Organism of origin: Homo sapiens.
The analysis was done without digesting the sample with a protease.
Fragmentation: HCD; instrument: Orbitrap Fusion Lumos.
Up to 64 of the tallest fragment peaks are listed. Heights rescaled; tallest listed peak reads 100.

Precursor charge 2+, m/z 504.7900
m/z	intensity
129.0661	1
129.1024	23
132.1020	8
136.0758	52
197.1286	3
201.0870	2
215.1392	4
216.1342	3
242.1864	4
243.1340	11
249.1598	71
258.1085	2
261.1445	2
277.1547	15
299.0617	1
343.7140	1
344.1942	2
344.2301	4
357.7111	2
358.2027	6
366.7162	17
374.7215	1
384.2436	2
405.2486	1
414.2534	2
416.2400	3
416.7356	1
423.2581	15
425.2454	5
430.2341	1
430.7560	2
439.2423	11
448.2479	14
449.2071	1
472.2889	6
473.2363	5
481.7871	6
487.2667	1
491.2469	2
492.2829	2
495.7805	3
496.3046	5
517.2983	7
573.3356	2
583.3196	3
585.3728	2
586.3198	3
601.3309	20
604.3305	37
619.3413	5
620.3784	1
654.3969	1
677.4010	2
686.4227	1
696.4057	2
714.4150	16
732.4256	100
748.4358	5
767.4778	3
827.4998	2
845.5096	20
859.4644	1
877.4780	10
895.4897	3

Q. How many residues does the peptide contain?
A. Peptide length = 9 residues.

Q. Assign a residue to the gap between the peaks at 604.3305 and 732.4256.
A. The spacing comes out at 128.0951. That corresponds to lysine (K), residue mass 128.0950.

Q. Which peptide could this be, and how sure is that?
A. YLKSKGAEI (firm)

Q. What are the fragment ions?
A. {"129.0661": "internal-GA", "132.1020": "y1", "136.0758": "immonium Y", "201.0870": "internal-AE", "216.1342": "internal-KS", "242.1864": "internal-LK", "243.1340": "y2-H2O", "249.1598": "a2", "258.1085": "internal-GAE", "261.1445": "y2", "277.1547": "b2", "344.1942": "internal-SKGA", "344.2301": "internal-KSK", "357.7111": "y7-H2O²⁺", "358.2027": "y7-NH3²⁺", "366.7162": "y7²⁺", "374.7215": "b7²⁺", "405.2486": "b3", "414.2534": "y8-H2O²⁺", "423.2581": "y8²⁺", "430.2341": "b8-H2O²⁺", "439.2423": "b8²⁺", "492.2829": "b4", "495.7805": "p-H2O²⁺", "517.2983": "y5", "586.3198": "y6-H2O", "604.3305": "y6", "620.3784": "b5", "677.4010": "b6", "714.4150": "y7-H2O", "732.4256": "y7", "748.4358": "b7", "827.4998": "y8-H2O", "845.5096": "y8", "859.4644": "b8-H2O", "877.4780": "b8"}

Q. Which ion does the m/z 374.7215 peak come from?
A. The peak at m/z 374.7215 comes from b7²⁺, that is, the first 7 residues (YLKSKGA), charge 2+.

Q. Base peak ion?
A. m/z 732.4256 corresponds to y7, i.e. the last 7 residues (KSKGAEI), charge 1+.

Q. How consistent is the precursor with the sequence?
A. Taking 504.7898 as the calculated m/z, the error equals +0.3 ppm.